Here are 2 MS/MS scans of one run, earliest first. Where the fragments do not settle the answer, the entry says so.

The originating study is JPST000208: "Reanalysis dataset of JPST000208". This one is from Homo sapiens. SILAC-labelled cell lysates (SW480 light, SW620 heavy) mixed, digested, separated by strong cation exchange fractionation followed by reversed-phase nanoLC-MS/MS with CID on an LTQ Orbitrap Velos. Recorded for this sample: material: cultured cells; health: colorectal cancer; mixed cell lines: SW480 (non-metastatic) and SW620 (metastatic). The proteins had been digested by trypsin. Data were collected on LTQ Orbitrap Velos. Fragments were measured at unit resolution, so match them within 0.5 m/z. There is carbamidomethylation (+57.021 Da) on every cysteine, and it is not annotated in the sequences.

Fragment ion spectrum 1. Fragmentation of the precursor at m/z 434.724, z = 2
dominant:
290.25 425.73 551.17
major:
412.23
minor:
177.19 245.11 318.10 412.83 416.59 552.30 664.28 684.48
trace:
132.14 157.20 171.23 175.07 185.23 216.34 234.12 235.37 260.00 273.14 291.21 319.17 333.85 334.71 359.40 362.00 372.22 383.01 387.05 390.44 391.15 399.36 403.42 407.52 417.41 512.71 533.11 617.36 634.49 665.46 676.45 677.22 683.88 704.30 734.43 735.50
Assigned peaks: -
Best candidate: no confident match

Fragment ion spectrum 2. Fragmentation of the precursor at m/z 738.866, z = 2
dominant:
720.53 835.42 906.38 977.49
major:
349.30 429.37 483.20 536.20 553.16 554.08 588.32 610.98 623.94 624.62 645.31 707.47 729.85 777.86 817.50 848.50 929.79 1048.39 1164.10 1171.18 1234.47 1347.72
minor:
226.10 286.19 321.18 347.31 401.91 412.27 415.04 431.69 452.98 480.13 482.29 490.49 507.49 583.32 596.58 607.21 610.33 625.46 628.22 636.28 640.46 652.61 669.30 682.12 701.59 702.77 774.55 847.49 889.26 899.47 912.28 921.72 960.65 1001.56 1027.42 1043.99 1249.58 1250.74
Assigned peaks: {"226.10": "b3-H2O+", "412.27": "b5-NH3+", "429.37": "b5+", "482.29": "b6-H2O+", "483.20": "b6-NH3+", "507.49": "y4+", "553.16": "b7-H2O+", "636.28": "y5+", "707.47": "y6+", "729.85": "precursor-H2O++", "835.42": "y8+", "906.38": "y9+", "977.49": "y10+", "1048.39": "y11+"}
Best candidate: TAAANAAAGAAENAFR
Certainty: confident, 99%
Formula: C61H97N21O22 | Share of listed intensity explained: 35% | Backbone bonds with an ion: 7 of 15